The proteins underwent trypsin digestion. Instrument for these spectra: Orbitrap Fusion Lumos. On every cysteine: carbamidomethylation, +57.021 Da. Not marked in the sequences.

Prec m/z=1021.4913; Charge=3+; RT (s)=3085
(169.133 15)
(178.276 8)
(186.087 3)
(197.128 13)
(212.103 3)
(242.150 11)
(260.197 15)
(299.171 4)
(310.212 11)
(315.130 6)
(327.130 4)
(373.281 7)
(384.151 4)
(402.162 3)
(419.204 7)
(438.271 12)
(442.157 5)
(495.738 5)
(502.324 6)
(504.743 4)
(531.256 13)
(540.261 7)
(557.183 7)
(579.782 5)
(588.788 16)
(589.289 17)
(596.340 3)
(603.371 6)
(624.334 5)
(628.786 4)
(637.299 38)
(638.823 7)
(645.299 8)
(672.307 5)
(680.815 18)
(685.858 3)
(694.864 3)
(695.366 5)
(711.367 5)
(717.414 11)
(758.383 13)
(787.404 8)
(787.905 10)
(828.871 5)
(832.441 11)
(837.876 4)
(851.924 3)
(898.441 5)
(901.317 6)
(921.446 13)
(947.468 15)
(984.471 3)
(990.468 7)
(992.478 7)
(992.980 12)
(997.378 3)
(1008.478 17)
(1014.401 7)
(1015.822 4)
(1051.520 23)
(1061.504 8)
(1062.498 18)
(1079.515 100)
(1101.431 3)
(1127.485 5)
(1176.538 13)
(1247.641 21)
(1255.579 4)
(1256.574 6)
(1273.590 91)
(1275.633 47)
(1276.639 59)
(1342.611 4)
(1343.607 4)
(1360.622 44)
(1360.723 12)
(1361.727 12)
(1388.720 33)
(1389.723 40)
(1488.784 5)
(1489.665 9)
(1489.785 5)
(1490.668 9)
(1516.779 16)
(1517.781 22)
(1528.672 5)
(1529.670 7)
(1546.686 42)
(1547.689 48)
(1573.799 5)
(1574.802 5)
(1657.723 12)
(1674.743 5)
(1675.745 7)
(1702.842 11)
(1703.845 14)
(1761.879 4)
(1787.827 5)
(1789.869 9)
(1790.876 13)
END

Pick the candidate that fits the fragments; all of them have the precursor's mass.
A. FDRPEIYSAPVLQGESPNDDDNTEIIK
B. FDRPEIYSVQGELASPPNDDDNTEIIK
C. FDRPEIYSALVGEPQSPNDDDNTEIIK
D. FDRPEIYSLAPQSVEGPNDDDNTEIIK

FDRPEIYSAPVLQGESPNDDDNTEIIK, option A.

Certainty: 99%
Interpreted peaks: 169.133 [PV-CO internal] | 186.087 [QG internal] | 197.128 [PV internal] | 212.103 [PN internal] | 242.150 [LQ internal] | 260.197 [y2] | 299.171 [LQG internal] | 310.212 [PVL internal] | 315.130 [QGE internal] | 327.130 [PND internal] | 373.281 [y3] | 402.162 [QGES internal] | 419.204 [b3] | 438.271 [PVLQ internal] | 442.157 [PNDD internal] | 495.738 [b8-H2O++] | 502.324 [y4] | 504.743 [b8++] | 531.256 [b9-H2O++] | 540.261 [b9++] | 557.183 [PNDDD internal] | 579.782 [b10-H2O++] | 588.788 [b10++] | 589.289 [b10++ isotope] | 603.371 [y5] | 624.334 [PVLQGE internal] | 628.786 [y11-NH3++] | 637.299 [y11++] | 645.299 [b5] | 672.307 [y12-NH3++] | 680.815 [y12++] | 685.858 [b12-H2O++] | 694.864 [b12++] | 695.366 [b12++ isotope] | 717.414 [y6] | 758.383 [b6] | 787.404 [b14++] | 787.905 [b14++ isotope] | 828.871 [y15-H2O++] | 832.441 [y7] | 837.876 [y15++] | 851.924 [b15++] | 921.446 [b7] | 947.468 [y8] | 990.468 [b8-H2O] | 992.478 [y18++] | 992.980 [y18++ isotope] | 1008.478 [b8] | 1015.822 [prec-NH3+++] | 1051.520 [a9] | 1061.504 [b9-H2O] | 1062.498 [y9] | 1079.515 [b9] | 1176.538 [y10] | 1247.641 [a11] | 1255.579 [y11-H2O] | 1256.574 [y11-NH3] | 1273.590 [y11] | 1275.633 [b11] | 1276.639 [b11 isotope] | 1342.611 [y12-H2O] | 1343.607 [y12-NH3] | 1360.622 [y12] | 1360.723 [a12] | 1361.727 [a12 isotope] | 1388.720 [b12] | 1389.723 [b12 isotope] | 1488.784 [a13] | 1489.665 [y13] | 1489.785 [a13 isotope] | 1490.668 [y13 isotope] | 1516.779 [b13] | 1517.781 [b13 isotope] | 1528.672 [y14-H2O] | 1529.670 [y14-NH3] | 1546.686 [y14] | 1547.689 [y14 isotope] | 1573.799 [b14] | 1574.802 [b14 isotope] | 1657.723 [y15-NH3] | 1674.743 [y15] | 1675.745 [y15 isotope] | 1702.842 [b15] | 1703.845 [b15 isotope] | 1761.879 [a16] | 1787.827 [y16] | 1789.869 [b16] | 1790.876 [b16 isotope]